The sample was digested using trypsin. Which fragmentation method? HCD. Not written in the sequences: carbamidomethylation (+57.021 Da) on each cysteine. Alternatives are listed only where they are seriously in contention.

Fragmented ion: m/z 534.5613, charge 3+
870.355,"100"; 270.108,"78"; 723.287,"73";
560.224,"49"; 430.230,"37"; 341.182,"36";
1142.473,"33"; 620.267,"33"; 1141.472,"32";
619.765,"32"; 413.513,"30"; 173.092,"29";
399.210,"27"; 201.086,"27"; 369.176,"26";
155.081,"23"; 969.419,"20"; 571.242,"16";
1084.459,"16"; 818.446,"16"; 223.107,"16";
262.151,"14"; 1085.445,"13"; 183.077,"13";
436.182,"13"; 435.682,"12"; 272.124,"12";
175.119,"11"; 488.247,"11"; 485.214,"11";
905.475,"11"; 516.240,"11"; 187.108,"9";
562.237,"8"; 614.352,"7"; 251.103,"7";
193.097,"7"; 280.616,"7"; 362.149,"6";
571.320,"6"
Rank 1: unassigned
Neutral mass: 1600.662 Da